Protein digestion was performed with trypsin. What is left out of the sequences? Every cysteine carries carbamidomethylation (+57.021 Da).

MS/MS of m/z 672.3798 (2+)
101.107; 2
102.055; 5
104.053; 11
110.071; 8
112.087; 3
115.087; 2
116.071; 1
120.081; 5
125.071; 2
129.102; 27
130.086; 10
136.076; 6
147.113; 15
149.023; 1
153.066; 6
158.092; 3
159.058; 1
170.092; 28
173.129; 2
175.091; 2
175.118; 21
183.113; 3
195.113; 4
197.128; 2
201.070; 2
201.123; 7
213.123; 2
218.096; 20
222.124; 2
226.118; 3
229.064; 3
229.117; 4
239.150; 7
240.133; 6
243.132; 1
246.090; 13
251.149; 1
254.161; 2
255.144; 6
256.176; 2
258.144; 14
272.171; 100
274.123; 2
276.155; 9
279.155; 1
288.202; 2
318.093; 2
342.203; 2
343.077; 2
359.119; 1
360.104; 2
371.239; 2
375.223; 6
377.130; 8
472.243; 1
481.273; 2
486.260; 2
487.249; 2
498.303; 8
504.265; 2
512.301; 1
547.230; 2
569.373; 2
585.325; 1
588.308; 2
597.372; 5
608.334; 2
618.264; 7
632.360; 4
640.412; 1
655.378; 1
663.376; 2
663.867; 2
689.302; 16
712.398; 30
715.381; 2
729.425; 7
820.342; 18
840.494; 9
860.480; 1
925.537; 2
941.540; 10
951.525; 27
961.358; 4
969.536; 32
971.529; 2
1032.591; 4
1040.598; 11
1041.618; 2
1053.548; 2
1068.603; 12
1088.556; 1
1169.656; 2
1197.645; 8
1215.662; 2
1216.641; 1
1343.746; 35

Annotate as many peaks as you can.
1343.746 p
969.536 b8
712.398 b6
951.525 b8-H2O
129.102 y1-H2O
147.113 y1
258.144 y2-H2O
1068.603 b9
130.086 y1-NH3
941.540 a8
840.494 b7
276.155 y2
1197.645 b10
498.303 b4
239.150 b2-NH3
375.223 y3
597.372 b5
102.055 immonium E
632.360 y5
112.087 immonium R-NH3
663.376 p-H2O^2
256.176 b2
486.260 y4-H2O
1169.656 a10
101.107 immonium K
504.265 y4
663.867 p-NH3^2
569.373 a5
342.203 internal IEV
481.273 b4-NH3
472.243 internal EVDK

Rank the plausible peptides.
  VRIEVDKEVEK (confident)